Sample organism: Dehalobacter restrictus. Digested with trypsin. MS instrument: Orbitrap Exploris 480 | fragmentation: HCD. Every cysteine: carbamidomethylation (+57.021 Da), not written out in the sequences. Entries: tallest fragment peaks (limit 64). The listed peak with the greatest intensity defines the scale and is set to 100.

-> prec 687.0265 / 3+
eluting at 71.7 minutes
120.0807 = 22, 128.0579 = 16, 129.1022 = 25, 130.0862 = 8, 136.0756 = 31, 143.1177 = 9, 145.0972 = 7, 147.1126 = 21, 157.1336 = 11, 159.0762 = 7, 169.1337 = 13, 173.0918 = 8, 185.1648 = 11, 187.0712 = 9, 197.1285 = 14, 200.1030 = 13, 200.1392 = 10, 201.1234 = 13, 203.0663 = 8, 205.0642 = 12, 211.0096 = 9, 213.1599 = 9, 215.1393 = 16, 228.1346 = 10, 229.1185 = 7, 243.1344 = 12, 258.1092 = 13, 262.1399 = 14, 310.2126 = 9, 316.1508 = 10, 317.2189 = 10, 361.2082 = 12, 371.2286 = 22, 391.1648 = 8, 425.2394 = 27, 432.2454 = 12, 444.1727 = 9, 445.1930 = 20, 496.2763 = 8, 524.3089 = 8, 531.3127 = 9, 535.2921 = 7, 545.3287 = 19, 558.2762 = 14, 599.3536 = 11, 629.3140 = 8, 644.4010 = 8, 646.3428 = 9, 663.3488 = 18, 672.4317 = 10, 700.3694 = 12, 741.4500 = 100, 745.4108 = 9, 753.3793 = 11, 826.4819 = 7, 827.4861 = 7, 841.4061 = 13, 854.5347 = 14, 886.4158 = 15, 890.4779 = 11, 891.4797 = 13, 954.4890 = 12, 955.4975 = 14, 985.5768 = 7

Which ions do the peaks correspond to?
- 129.1022: y1-H2O
- 130.0862: y1-NH3
- 147.1126: y1
- 200.1392: y2-H2O
- 201.1234: y2-NH3
- 203.0663: b2
- 310.2126: int. LPV
- 316.1508: b3
- 317.2189: y3
- 371.2286: y7 2+
- 425.2394: int. PVLD
- 432.2454: y4
- 445.1930: b4
- 524.3089: int. PVLDV
- 545.3287: y5
- 558.2762: b5
- 629.3140: b6
- 644.4010: y6
- 741.4500: y7
- 854.5347: y8
- 886.4158: b8
- 985.5768: y9

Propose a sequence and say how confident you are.
1. SDIEIAQESTMLPVLDVAK (0.99)
Another precursor seems to contribute: ALGGEQVDAILVGGIGAGALM(ox)K (3+), giving y5 535.2921, y7 663.3488, b9 841.4061, y10 890.4779, b10 954.4890